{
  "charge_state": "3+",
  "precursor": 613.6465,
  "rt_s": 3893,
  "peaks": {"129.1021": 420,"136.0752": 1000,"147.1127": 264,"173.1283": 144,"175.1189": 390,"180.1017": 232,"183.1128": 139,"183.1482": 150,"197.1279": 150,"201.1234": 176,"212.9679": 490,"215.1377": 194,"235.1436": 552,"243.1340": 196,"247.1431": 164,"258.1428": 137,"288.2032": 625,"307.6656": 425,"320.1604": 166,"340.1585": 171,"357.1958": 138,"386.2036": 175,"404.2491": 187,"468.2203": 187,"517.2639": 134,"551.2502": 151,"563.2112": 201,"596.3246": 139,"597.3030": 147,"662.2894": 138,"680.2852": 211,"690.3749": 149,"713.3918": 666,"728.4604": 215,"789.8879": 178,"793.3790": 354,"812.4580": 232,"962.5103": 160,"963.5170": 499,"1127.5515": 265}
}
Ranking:
1. SDQSYVISFVVPNQQK - 0.90
Formula: C82H127N21O27
Calculated monoisotopic mass: 1837.9210 Da
Matched intensity: 45%
Bond coverage: 7 of 15
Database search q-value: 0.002
Protein match: long-chain-fatty-acid--CoA ligase (ACSL4, F1MBW3)
Residues: 609-624
Taxon: Bos taurus
Precursor neutral mass: 1837.918 Da
Explained peaks: imm. Y at 136.0752 | y6 at 713.3918 | y5++ at 307.6656 | y1-H2O at 129.1021 | b7 at 793.3790 | y1 at 147.1127 | y7 at 812.4580 | b6 at 680.2852 | b5-H2O at 563.2112 | int(PNQQ) at 468.2203 | y3-NH3 at 386.2036 | int(PNQ) at 340.1585 | y5-NH3 at 597.3030 | y6++ at 357.1958 | y2-NH3 at 258.1428 | y4 at 517.2639

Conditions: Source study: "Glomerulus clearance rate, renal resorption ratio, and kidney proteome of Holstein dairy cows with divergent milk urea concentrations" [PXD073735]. The sample was prepared from Bos taurus. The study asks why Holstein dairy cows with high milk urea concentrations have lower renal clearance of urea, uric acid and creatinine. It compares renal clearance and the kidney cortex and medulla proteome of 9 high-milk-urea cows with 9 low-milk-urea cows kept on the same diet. Sample details: strain: German Holstein; material: kidney cortex and medulla; medium: total mixed ration, 15% crude protein. Digestion protease: trypsin. The spectra were recorded on Q Exactive HF.